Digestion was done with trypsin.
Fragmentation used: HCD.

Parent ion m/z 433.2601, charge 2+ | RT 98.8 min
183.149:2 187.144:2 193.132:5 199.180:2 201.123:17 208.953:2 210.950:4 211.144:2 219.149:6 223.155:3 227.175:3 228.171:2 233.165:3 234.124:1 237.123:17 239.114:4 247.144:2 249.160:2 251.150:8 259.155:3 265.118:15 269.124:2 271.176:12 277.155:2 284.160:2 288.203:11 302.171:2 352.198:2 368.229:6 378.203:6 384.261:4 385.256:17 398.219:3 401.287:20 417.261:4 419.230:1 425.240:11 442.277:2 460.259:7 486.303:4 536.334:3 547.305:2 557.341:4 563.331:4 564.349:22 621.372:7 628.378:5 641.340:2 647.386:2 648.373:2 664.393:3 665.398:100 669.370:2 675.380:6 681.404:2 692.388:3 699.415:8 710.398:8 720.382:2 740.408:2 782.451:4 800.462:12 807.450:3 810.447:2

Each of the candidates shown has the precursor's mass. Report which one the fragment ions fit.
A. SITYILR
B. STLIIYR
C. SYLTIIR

SITYILR, choice A. Matched fragment ions of the b and y series: 6 for A, 2 for B and 2 for C.

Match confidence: high, 99%
Fragment annotation: 288.203 is y2 +LR, 401.287 is y3 +I, 564.349 is y4 +Y, 665.398 is y5 +T, 201.123 is b2 +SI, 302.171 is b3 +T, 271.176 is y2-17, 384.261 is y3-17, 647.386 is y5-18, 648.373 is y5-17, 284.160 is b3-18, 199.180 is int(IL-28), 227.175 is int(IL), 237.123 is int(TY-28), 249.160 is int(YI-28), 265.118 is int(TY), 277.155 is int(YI), 378.203 is int(ITY)
Probable second peptide in the scan: VFLHTAAATPLR/3 at m/z 432.92, with 247.144 is b2, 385.256 is y3, 486.303 is y4, 557.341 is y5, 628.378 is y6, 669.370 is b6, 699.415 is y7, 740.408 is b7, 800.462 is y8